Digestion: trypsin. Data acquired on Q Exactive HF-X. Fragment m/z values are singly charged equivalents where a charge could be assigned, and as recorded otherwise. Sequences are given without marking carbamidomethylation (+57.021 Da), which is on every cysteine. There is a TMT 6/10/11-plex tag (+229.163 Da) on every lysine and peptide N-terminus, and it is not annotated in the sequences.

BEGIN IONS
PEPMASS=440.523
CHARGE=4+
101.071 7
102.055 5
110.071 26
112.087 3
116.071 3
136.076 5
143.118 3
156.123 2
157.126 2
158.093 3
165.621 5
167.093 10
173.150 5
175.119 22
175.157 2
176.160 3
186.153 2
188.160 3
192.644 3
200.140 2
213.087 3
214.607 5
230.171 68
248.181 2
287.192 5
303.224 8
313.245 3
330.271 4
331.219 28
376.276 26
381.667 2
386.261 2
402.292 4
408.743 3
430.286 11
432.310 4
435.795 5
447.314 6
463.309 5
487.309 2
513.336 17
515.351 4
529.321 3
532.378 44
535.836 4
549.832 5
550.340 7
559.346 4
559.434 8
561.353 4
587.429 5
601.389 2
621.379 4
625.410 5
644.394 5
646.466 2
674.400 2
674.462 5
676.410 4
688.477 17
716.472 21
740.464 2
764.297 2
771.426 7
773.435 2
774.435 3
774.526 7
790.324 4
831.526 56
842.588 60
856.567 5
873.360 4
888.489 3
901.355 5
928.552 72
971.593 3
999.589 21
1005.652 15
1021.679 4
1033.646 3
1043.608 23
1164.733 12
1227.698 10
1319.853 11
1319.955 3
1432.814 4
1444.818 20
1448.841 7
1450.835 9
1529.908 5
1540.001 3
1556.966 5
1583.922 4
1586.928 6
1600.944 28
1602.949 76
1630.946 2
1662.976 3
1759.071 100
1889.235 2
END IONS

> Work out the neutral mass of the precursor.
Neutral mass = 4 × (m/z − 1.00728) = 1758.063 Da.

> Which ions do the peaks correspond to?
Imm-E	102.055
Imm-R-NH3	112.087
y(1)-NH3	158.093
y(1)	175.119
cleaved tag	230.171
y(2)-NH3	515.351
y(2)	532.378
b(6)++	549.832
a(1)	559.434
b(1)	587.429
y(3)-NH3	644.394
a(2)	688.477
b(2)	716.472
y(5)	831.526
b(4)	928.552
a(5)	971.593
b(5)	999.589
y(7)	1043.608
b(7)	1227.698
precursor	1759.071

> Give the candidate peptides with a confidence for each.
{"KEPDAVEKR": "confident, 99%"}

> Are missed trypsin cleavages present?
n = 2; after K1 and K8.